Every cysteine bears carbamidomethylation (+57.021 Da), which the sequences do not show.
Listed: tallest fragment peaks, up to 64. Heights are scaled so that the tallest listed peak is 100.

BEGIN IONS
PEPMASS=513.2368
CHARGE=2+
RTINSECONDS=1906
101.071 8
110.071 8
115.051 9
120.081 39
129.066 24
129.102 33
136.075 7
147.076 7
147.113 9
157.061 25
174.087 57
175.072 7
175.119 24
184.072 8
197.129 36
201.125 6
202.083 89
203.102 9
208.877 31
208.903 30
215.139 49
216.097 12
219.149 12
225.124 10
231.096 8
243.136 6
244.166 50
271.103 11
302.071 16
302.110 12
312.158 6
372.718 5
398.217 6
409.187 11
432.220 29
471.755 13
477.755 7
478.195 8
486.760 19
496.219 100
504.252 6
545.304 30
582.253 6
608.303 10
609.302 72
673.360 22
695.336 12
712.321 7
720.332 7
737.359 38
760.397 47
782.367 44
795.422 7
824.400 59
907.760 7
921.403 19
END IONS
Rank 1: NSSQLSSM[Oxidation]R
Probability correct: 99%
Mods: oxidation on M8
Chemical formula: C38H68N14O17S
Calculated monoisotopic mass: 1024.4608 Da
Bond coverage: 6 of 8
From protein: Small ribosomal subunit protein bS20 (rpsT, A0A3Q8CT14)
Position in protein: 21-29
Observed mass: 1024.459 Da
Annotation: 175.119 -> y1, 409.187 -> y3, 496.219 -> y4, 609.302 -> y5, 737.359 -> y6, 824.400 -> y7, 202.083 -> b2, 432.220 -> y4-CH4SO, 545.304 -> y5-CH4SO, 673.360 -> y6-CH4SO, 720.332 -> y6-NH3, 760.397 -> y7-CH4SO, 184.072 -> b2-H2O, 271.103 -> b3-H2O, 174.087 -> a2, 101.071 -> immonium Q

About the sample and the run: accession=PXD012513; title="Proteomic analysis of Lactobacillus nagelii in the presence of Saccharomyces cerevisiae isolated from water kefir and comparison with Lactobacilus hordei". Sample details: organism: Liquorilactobacillus hordei; strain: TMW 1.1822; material: whole culture cells; treatment: none (single culture); time: 10 hour; medium: water kefir medium. The digesting enzyme was trypsin. Instrument: Q Exactive HF; fragmentation: HCD.